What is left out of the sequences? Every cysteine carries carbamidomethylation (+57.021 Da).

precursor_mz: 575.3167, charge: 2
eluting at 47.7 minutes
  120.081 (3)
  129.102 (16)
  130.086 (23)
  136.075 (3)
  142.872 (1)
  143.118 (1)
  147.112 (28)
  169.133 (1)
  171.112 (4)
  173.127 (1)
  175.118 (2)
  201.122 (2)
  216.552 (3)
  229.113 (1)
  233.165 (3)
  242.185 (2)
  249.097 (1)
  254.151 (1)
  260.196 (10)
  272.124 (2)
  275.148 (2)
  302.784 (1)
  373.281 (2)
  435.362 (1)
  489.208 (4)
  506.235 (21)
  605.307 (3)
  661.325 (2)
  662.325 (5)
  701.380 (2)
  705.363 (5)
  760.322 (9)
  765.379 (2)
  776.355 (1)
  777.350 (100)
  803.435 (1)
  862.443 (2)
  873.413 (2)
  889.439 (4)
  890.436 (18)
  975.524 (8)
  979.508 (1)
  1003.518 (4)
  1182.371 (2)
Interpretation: RYADVGDIIK (99%)
Monoisotopic mass: 1148.6190 Da
Share of listed intensity explained: 84%
Bonds covered: 6 of 9
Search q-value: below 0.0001
Source protein: Large ribosomal subunit protein uL14 (rplN, B4F1J4)
Location: 31-40
Organism: Proteus mirabilis
Neutral mass: 1148.619 Da
Annotation:
- y1, 147.112
- y2, 260.196
- y3, 373.281
- b4, 506.235
- b5, 605.307
- b6, 662.325
- b7, 777.350
- b8, 890.436
- b9, 1003.518
- y1-H2O, 129.102
- y1-NH3, 130.086
- y2-H2O, 242.185
- b4-NH3, 489.208
- b7-NH3, 760.322
- b8-NH3, 873.413
- a8, 862.443
- a9, 975.524
- internal-DVG, 272.124
- imm(Y), 136.075

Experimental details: Organisms in this study: Candida albicans and Proteus mirabilis HI4320. Recorded for this sample: strain: HI4320; medium: KBM cell culture medium; treatment: none (unconditioned medium); time: 5 h. Digested with trypsin. Mass spectrometer used: Q Exactive HF.